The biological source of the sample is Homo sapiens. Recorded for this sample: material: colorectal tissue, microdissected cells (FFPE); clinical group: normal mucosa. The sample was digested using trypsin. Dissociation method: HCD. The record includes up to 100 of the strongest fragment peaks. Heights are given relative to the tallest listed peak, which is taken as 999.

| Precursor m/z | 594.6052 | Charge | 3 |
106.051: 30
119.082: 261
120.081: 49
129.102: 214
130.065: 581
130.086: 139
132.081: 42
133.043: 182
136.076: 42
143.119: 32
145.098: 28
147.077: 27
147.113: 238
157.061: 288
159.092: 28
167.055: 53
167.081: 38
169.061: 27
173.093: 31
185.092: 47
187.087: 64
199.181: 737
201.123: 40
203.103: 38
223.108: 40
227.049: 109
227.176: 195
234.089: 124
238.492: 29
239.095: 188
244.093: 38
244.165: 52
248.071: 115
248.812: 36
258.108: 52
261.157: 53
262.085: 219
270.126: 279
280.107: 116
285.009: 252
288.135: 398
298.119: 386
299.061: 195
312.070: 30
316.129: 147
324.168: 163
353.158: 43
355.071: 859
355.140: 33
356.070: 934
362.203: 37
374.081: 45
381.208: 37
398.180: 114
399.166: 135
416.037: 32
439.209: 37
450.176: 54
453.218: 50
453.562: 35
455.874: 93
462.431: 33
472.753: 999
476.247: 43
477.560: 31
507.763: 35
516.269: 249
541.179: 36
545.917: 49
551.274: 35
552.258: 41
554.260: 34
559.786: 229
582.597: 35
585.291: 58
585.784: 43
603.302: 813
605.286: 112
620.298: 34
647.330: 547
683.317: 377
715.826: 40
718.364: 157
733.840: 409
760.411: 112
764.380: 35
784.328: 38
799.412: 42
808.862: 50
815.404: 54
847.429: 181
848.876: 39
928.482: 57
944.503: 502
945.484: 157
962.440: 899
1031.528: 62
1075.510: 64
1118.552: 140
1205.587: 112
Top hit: EWTC(cam)SSSPSLPRSC(cam)K
Confidence: 0.99
Modified residues: carbamidomethylation on C4 and carbamidomethylation on C14 | Explained intensity: 45% | Bond coverage: 9 of 14 | Measured neutral mass: 1780.794 Da | Order not fixed by the main ion series: E1-W2, P8-S9, P11-C14
Marked peaks:
y1-H2O: 129.10
y1-NH3: 130.09
imm. C(cam): 133.04
y1: 147.11
imm. W: 159.09
internal-SP-H2O: 167.08
internal-SP: 185.09
internal-SL: 201.12
internal-TC(cam)-CO: 234.09
internal-C(cam)S: 248.07
internal-TC(cam): 262.09
a2: 288.14
b2-H2O: 298.12
b2: 316.13
y5++: 324.17
b3-H2O: 399.17
y8++: 472.75
y9++: 516.27
y10-NH3++: 551.27
y10++: 559.79
y11++: 603.30
y5: 647.33
y12++: 683.32
y13++: 733.84
y6: 760.41
y8: 944.50
y9: 1031.53
y10: 1118.55
y11: 1205.59